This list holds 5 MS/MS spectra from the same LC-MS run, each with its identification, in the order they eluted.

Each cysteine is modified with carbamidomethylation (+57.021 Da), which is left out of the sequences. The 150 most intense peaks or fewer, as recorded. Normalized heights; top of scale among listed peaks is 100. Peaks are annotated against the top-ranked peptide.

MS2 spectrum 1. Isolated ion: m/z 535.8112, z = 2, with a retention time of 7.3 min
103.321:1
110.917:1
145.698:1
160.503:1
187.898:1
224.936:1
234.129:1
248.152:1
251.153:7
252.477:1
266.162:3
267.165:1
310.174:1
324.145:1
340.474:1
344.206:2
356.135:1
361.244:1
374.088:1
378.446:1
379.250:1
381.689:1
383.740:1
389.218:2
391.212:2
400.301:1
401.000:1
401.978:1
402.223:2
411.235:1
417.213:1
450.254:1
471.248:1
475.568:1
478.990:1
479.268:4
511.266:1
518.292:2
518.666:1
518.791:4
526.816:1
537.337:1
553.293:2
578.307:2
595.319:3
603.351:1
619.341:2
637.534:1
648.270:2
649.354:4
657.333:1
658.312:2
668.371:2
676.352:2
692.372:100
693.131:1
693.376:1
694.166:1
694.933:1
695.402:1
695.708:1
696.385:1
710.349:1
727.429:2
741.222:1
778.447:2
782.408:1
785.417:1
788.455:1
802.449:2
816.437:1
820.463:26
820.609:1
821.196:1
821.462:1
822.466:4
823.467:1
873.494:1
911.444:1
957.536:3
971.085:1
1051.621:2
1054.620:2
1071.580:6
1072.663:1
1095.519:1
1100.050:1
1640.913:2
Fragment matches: 595.32: y5, 692.37: y6, 820.46: y7, 957.54: y8, 479.27: y8++, 251.15: b2, 379.25: b3, 802.45: y7-H2O, 402.22: y7-NH3++, 389.22: b7-H2O++, 266.16: int HK, 417.21: int PGVY, 267.17: int HK 13C, 693.38: y6 13C, 821.46: y7 13C
Best candidate: LHKPGVYTR
P(correct): 95%
Close rivals: nothing close

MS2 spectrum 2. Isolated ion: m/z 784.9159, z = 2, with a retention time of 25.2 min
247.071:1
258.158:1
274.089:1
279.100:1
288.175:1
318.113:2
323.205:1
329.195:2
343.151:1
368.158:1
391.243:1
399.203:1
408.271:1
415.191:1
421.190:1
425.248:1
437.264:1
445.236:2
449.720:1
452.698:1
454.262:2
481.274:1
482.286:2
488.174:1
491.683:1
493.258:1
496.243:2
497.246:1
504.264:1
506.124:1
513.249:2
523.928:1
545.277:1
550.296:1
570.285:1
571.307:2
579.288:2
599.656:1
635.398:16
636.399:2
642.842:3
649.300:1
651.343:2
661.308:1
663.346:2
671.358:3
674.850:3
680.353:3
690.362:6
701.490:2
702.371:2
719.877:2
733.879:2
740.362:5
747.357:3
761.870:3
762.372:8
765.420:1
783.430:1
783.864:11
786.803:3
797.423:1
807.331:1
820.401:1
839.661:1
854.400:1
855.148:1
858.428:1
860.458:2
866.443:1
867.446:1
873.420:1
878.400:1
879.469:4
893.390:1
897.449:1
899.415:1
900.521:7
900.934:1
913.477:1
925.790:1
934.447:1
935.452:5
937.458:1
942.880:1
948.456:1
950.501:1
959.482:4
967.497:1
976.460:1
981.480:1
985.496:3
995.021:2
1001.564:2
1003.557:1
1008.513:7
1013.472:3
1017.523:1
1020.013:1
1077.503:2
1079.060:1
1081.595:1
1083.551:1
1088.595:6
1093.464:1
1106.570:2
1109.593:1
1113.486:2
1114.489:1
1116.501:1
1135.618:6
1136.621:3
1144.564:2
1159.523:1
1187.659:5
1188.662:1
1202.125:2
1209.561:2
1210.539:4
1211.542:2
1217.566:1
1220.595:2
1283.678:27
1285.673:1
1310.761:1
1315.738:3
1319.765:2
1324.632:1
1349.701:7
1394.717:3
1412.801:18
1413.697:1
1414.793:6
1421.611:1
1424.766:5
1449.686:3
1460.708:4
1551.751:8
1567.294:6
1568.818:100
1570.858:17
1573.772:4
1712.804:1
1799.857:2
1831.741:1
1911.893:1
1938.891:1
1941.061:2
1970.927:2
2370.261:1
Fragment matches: 635.40: y5, 879.47: y7, 1008.51: y8, 1283.68: y10, 690.36: b5, 1144.56: b9, 1394.72: b11, 496.24: y8-NH3++, 1013.47: b8-H2O, 258.16: a2, 1568.82: parent, 636.40: y5 13C
Best candidate: WVFKEEDPIHLR
P(correct): 99%
Close rivals: nothing close

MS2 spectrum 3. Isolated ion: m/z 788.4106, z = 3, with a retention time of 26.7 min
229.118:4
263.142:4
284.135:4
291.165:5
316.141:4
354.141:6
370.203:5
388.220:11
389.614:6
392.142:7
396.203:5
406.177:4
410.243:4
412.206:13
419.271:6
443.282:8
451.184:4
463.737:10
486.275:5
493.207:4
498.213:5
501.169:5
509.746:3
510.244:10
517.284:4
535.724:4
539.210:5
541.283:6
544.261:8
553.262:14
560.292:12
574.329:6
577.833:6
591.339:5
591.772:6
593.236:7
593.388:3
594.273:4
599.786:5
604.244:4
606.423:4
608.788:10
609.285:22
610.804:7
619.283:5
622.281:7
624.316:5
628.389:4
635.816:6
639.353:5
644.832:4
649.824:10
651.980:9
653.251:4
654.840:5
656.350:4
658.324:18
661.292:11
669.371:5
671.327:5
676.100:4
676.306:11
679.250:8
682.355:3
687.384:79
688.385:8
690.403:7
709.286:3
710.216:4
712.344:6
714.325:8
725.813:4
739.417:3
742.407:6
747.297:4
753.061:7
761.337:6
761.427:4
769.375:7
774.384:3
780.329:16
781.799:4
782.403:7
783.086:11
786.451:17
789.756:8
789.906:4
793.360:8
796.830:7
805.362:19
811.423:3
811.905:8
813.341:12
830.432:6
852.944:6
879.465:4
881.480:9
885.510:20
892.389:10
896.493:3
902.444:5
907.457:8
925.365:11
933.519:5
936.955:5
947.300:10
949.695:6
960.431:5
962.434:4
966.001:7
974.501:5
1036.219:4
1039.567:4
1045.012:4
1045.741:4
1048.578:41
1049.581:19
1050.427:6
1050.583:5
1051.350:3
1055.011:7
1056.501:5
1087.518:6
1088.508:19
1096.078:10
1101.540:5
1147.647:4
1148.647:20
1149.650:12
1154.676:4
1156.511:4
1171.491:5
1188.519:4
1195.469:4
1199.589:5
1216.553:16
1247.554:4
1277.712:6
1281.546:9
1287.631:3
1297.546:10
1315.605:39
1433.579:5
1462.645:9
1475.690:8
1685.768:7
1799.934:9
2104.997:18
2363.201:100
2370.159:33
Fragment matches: 687.38: y5, 786.45: y6, 885.51: y7, 1048.58: y8, 1147.65: y9, 574.33: y9++, 742.41: b7, 902.44: b8, 1087.52: b10, 544.26: b10++, 1216.55: b11, 608.79: b11++, 1315.61: b12, 658.32: b12++, 1045.01: b18++, 669.37: y5-H2O, 2105.00: y18-NH3, 410.24: b4-NH3, 599.79: b11-H2O++, 1287.63: a12, 782.40: parent-H2O+++, 2363.20: parent, 688.39: y5 13C, 1049.58: y8 13C, 1050.58: y8 13C2
Best candidate: KLGQSLDCNAEVYVVPWEKK
P(correct): 90%
Close rivals: nothing close

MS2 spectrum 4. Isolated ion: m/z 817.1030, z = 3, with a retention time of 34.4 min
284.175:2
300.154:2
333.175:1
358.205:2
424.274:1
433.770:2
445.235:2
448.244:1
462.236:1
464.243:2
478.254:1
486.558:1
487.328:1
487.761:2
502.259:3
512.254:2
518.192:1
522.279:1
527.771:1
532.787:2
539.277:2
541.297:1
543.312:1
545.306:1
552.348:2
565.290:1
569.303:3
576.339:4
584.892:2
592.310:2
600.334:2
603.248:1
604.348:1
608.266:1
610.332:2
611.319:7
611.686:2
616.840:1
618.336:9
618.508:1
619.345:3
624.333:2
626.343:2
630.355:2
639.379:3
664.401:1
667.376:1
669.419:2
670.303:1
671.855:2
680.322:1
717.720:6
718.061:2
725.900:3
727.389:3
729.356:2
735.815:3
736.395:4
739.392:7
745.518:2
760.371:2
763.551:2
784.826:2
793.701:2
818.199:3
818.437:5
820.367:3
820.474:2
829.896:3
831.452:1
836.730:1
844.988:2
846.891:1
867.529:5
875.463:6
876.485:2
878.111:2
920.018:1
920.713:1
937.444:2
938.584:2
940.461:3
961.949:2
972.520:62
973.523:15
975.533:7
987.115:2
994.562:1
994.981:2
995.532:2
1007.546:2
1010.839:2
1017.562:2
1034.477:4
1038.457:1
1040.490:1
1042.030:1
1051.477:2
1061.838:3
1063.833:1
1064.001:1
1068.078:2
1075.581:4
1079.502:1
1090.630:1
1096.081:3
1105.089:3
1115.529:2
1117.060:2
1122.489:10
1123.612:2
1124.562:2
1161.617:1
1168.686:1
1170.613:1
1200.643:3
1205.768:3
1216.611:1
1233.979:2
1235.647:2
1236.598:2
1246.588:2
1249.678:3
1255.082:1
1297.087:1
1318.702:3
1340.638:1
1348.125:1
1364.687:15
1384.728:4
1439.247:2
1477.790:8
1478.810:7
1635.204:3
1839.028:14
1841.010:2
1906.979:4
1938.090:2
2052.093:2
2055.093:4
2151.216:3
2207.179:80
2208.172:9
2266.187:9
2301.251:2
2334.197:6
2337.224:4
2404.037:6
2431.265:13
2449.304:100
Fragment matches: 462.24: y4, 875.46: y8, 972.52: y9, 543.31: y10++, 1200.64: y11, 727.39: y14++, 876.49: y17++, 1839.03: y18, 920.02: y18++, 1938.09: y19, 1075.58: y21++, 2207.18: y22, 736.40: y22+++, 300.15: b3, 1249.68: b13, 1364.69: b14, 1477.79: b15, 739.39: b15++, 831.45: b17++, 478.25: y9-NH3++, 592.31: y11-NH3++, 680.32: b7-H2O, 616.84: b13-NH3++, 2449.30: parent, 973.52: y9 13C, 2208.17: y22 13C
Best candidate: LEGPDVSLKGPGVDLPSVNLSMPK
P(correct): 90%
Close rivals: nothing close

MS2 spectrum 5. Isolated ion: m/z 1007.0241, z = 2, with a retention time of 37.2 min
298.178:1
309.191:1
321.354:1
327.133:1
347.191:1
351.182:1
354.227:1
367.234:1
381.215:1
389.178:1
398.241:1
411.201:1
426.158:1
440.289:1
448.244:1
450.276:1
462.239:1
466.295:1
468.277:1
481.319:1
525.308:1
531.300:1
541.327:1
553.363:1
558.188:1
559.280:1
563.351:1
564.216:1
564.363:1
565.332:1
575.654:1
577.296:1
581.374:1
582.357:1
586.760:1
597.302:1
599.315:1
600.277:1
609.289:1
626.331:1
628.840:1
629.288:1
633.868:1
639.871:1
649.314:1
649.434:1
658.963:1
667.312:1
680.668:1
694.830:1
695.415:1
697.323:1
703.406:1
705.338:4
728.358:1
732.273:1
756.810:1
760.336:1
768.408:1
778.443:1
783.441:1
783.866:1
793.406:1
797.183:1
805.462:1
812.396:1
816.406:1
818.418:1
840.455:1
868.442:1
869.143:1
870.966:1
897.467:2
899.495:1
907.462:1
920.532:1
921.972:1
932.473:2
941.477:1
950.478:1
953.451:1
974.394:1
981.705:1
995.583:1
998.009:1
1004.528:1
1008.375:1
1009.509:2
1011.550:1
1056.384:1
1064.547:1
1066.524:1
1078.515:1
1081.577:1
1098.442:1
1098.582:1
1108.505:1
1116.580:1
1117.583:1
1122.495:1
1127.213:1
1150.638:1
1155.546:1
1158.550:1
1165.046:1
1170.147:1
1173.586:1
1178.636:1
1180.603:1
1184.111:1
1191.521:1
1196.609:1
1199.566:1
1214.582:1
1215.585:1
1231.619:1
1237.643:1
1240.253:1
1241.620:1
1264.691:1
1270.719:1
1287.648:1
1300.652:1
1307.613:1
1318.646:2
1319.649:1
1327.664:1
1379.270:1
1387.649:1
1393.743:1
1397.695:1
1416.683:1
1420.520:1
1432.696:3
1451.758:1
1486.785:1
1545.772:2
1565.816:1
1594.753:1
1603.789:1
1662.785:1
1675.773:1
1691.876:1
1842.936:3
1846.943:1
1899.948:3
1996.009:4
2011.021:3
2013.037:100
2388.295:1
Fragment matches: 448.24: y3, 705.34: y6, 818.42: y7, 932.47: y8, 1116.58: y10, 1231.62: y11, 1318.65: y12, 1432.70: y13, 1545.77: y14, 1842.94: y17, 921.97: y17++, 1899.95: y18, 950.48: y18++, 468.28: b5, 581.37: b6, 695.42: b7, 897.47: b9, 1081.58: b11, 1565.82: b16, 1098.58: y10-H2O, 1214.58: y11-NH3, 1300.65: y12-H2O, 941.48: y18-H2O++, 450.28: b5-H2O, 563.35: b6-H2O, 1064.55: b11-NH3, 440.29: a5, 998.01: parent-H2O++, 2013.04: parent, 1117.58: y10 13C, 1215.59: y11-NH3 13C, 1319.65: y12 13C
Best candidate: IGPSILNSDLANLGAECLR
P(correct): 90%
Close rivals: nothing close

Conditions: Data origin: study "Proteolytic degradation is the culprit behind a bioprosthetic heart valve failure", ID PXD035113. Derived from Homo sapiens. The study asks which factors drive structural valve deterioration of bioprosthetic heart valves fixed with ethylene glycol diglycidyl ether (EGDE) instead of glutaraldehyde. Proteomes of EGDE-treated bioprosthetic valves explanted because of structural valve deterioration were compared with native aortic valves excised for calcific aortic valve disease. Digestion of the proteins employed trypsin. Acquisition instrument: maXis.